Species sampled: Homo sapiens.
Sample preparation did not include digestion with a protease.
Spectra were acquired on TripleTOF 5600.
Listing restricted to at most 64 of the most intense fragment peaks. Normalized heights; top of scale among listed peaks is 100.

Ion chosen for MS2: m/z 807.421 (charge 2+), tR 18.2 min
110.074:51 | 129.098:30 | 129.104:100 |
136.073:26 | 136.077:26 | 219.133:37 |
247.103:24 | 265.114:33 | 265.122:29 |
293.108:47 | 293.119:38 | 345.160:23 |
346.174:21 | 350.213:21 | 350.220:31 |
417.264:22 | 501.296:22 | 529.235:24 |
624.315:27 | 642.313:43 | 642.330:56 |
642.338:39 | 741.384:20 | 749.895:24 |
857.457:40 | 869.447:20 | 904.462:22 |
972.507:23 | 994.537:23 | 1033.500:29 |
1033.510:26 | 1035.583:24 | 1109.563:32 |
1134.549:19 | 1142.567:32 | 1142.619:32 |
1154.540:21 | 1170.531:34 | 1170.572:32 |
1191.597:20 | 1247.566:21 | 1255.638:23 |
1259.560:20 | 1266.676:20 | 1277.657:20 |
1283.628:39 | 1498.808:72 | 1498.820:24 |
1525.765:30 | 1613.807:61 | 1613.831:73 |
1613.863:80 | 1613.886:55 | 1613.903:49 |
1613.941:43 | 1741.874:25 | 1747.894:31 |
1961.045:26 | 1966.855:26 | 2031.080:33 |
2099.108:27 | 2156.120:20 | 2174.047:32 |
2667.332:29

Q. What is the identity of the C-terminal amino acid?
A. Proline (P)

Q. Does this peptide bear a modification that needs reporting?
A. No.

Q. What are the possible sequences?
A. EYVLHVYEHLSKP, 0.99

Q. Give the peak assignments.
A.
  972.507 y8
  1109.563 y9
  293.108 b2
  642.330 b5
  741.384 b6
  904.462 b7
  1033.500 b8
  1170.572 b9
  1283.628 b10
  1498.808 b12
  749.895 b12²⁺
  624.315 b5-H2O
  265.122 a2
  1142.567 a9
  1255.638 a10
  1613.831 precursor
  350.220 internal VLH
  529.235 internal HVYE
  110.074 immonium H
  136.077 immonium Y